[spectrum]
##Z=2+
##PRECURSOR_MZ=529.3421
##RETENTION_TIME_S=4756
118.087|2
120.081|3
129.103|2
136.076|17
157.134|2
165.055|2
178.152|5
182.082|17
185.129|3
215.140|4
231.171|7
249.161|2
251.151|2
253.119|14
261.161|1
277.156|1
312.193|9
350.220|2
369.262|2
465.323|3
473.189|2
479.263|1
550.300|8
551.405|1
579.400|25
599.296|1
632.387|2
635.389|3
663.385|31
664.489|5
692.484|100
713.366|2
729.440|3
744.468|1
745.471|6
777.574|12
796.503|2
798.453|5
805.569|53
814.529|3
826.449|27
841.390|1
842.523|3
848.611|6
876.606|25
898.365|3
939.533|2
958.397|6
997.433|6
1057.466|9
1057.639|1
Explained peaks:
136.076 → immonium Y
157.134 → internal LA-CO
182.082 → y1
185.129 → internal LA
253.119 → y2
369.262 → b3
551.405 → a5
579.400 → b5
664.489 → a6
692.484 → b6
777.574 → a7
805.569 → b7
848.611 → a8
876.606 → b8
Candidate sequences:
1. RVLPLLLAY (confidence 99%)
Elemental formula: C52H88N12O11
Calculated monoisotopic mass: 1056.6696 Da
Error: +0.1 ppm
Intensity explained: 62%
Bond coverage: 5 of 8
Neutral mass: 1056.670 Da
Residues whose order the peaks leave open: R1-L3, P4-L5
Probably mixed in: HLVEALYLV, 2+, precursor 528.81. Ions: y1 118.087, y2 231.171, b2 251.151, b3 350.220, b4 479.263, b5 550.300, b6 663.385, b7 826.449, b8 939.533

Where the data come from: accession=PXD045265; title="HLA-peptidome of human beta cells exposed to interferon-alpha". Species: Homo sapiens. HLA-I immunoprecipitation with W6/32 antibody, peptides eluted in 10% acetic acid, fractionated by RP-HPLC (odd/even pools), analysed on Ultimate 3000 RSLCnano with Fusion Lumos, C18 column, DDA, label-free. The sample: strain: ECN90 beta-cell line; material: pancreatic beta cells; treatment: interferon-alpha; fraction: even HPLC fractions pool. Take into account that no protease digestion was applied to these peptides.